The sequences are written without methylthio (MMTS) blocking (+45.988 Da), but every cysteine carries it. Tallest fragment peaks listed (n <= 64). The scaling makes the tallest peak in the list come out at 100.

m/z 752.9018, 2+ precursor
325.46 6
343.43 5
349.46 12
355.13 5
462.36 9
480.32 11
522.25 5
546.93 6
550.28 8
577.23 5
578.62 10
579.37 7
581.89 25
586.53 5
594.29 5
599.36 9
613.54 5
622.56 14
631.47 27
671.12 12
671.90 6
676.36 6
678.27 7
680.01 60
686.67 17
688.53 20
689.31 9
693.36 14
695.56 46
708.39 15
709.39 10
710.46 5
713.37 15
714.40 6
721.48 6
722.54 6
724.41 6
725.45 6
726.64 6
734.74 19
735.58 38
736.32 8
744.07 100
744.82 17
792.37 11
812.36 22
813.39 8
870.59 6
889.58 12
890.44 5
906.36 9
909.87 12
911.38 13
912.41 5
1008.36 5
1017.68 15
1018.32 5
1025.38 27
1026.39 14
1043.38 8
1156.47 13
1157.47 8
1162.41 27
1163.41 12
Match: DKVHNVVNHISDK (0.90)
Monoisotopic mass: 1503.7794 Da | Mass error: +6.4 ppm | Intensity explained: 58% | Bond coverage: 11 of 12 | Neutral mass: 1503.789 Da | Residues the ladder does not order: S11-D12
Ion assignments: 744.07 [precursor-H2O^2+] | 680.01 [b12^2+] | 695.56 [y12^2+] | 631.47 [y11^2+] | 1162.41 [y10] | 1025.38 [y9] | 581.89 [y10^2+] | 812.36 [y7] | 713.37 [y6] | 693.36 [b6] | 1156.47 [b10] | 911.38 [y8] | 1163.41 [y10 13C] | 792.37 [b7] | 480.32 [b4] | 599.36 [y5] | 462.36 [y4 or b4-H2O] | 906.36 [b8] | 813.39 [y7 13C] | 1157.47 [b10 13C] | 1043.38 [b9] | 676.36 [b6-NH3] | 714.40 [y6 13C] | 912.41 [y8 13C] | 577.23 [b5-NH3] | 1008.36 [y9-NH3] | 594.29 [b5]

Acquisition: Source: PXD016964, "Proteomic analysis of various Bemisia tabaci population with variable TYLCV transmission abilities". Material from Bemisia tabaci was analysed. Recorded for this sample: material: whole adult insects; medium: cotton seedlings. Proteolysis: trypsin. Spectra were acquired on LTQ Orbitrap Velos. Fragment masses are of low resolution, good to about 0.5 m/z.